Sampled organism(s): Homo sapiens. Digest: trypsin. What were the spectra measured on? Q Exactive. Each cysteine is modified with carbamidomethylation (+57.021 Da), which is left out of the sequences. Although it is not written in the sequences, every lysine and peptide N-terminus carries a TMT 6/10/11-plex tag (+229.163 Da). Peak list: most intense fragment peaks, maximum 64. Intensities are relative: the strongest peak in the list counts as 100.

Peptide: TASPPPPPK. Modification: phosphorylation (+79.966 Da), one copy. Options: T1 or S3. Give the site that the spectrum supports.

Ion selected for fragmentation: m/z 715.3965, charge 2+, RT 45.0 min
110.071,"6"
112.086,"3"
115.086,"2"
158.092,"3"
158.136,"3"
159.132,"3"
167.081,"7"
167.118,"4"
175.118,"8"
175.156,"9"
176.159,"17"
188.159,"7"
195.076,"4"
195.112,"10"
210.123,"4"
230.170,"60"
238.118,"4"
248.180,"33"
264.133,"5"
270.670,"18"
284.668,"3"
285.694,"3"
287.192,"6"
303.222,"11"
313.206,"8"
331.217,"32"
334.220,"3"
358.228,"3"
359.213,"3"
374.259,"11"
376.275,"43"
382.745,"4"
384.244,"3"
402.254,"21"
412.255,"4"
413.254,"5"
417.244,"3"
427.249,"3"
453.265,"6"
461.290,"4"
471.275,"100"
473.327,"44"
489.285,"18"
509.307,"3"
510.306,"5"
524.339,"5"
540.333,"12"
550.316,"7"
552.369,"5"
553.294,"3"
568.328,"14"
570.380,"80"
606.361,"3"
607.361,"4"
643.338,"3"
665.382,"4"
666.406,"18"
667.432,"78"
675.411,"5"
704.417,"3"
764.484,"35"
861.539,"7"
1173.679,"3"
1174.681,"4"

The modification is placed on S3, which gives TAS(+79.97)PPPPPK. The site that agrees with b1 at 331.217 and b2 at 402.254 is S3 and not T1.

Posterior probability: 99%
Fragment annotation: 376.275 is y1; 473.327 is y2; 570.380 is y3; 667.432 is y4; 334.220 is y4++; 764.484 is y5; 382.745 is y5++; 861.539 is y6; 331.217 is b1; 402.254 is b2; 552.369 is y3-H2O; 384.244 is b2-H2O; 471.275 is b3-H3PO4; 568.328 is b4-H3PO4; 665.382 is b5-H3PO4; 303.222 is a1; 374.259 is a2; 666.406 is precursor-H3PO4++; 167.118 is internal PP-CO; 195.112 is internal PP; 230.170 is intact tag